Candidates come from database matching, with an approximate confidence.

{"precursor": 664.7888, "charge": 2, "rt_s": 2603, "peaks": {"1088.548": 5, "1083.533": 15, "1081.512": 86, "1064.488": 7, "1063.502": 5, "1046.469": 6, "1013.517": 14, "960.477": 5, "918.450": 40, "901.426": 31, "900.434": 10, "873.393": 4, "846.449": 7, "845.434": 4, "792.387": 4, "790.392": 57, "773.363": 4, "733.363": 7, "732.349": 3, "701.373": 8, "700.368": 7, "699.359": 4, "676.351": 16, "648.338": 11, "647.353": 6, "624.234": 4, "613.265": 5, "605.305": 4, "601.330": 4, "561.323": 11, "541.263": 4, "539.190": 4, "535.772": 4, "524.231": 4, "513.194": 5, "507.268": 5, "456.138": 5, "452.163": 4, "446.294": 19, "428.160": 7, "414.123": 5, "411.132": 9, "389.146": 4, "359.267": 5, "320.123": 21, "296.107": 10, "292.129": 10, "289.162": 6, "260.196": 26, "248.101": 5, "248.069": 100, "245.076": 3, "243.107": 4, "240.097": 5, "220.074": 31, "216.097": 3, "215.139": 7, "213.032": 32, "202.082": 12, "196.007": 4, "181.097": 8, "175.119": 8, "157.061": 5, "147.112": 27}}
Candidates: {"SC[Carbamidomethyl]YQNDDSVLK": "99%"}
PTMs: carbamidomethylation on C2
Chemical formula: C54H85N15O22S
Precursor error: -6.3 ppm
Backbone bonds with an ion: 9 of 10
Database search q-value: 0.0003
Neutral mass: 1327.563 Da
Termini: one end was not made by the enzyme
Peaks accounted for:
m/z 147.11: y1
m/z 220.07: a2
m/z 243.11: QN internal
m/z 248.07: b2
m/z 260.20: y2
m/z 292.13: YQ internal
m/z 359.27: y3
m/z 411.13: b3
m/z 446.29: y4
m/z 539.19: b4
m/z 541.26: y9 2+
m/z 561.32: y5
m/z 676.35: y6
m/z 773.36: y7-NH3
m/z 790.39: y7
m/z 900.43: y8-H2O
m/z 901.43: y8-NH3
m/z 918.45: y8
m/z 1063.50: y9-H2O
m/z 1064.49: y9-NH3
m/z 1081.51: y9

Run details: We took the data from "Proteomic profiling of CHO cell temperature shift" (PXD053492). Organism of origin: Cricetulus griseus. Recorded for this sample: strain: CHO-K1 (monoclonal antibody producing); material: cells; medium: SFM-II; treatment: temperature shift to 31 °C. Digestion: trypsin. Measured on Orbitrap Eclipse (HCD).